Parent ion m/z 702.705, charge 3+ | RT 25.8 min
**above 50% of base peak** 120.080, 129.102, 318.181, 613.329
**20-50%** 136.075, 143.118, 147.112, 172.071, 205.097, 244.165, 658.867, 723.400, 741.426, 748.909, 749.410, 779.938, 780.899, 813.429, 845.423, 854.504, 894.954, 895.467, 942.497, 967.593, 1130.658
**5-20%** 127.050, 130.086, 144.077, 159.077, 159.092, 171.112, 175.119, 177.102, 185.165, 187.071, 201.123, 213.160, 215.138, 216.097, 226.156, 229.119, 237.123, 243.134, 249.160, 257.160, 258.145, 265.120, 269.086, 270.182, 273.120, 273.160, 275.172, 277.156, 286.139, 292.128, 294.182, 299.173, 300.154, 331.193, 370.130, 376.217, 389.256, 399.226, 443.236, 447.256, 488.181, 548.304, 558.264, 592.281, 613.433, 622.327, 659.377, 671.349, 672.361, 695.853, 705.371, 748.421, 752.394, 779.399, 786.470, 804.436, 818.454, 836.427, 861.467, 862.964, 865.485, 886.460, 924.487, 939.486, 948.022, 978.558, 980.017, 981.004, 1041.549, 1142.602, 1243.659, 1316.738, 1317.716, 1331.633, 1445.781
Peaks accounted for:
- 147.112: y1
- 275.172: y2
- 376.217: y3
- 447.256: y4
- 548.304: y5
- 331.193: y6++
- 748.421: y7
- 942.497: y8
- 1041.549: y9
- 1142.602: y10
- 1243.659: y11
- 622.327: y11++
- 695.853: y12++
- 752.394: y13++
- 780.899: y14++
- 845.423: y15++
- 894.954: y16++
- 980.017: y18++
- 205.097: b2
- 318.181: b3
- 129.102: y1-H2O
- 130.086: y1-NH3
- 257.160: y2-H2O
- 258.145: y2-NH3
- 924.487: y8-H2O
- 613.329: y11-H2O++
- 748.909: y14-CH4SO++
- 813.429: y15-CH4SO++
- 836.427: y15-H2O++
- 862.964: y16-CH4SO++
- 886.460: y16-NH3++
- 177.102: a2
- 270.182: internal GIV
- 286.139: internal VEG
- 300.154: internal EGL
- 120.080: immonium F
- 749.410: y14-CH4SO++ isotope
Plausible peptides:
1. FGIVEGLM(+15.99)TTVH(+57.02)SITATQK (prob. 0.75)
Precursor neutral mass: 2105.093 Da

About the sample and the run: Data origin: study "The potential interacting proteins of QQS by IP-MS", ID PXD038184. The origin of the sample is Arabidopsis thaliana. The study looks for proteins that interact with QQS during Arabidopsis pollen development. Anther proteins from wild type and from plants overexpressing tagged QQS (35S:QQS-Flag or 35S:QQS-GFP) at flower stages 12-15 were immunoprecipitated with anti-Flag or GFP-Trap beads and analysed by mass spectrometry. The sample: material: anthers; time: flower stage 12-15; extract: immunoprecipitate. The proteins were cleaved with trypsin. Setup: LTQ, HCD.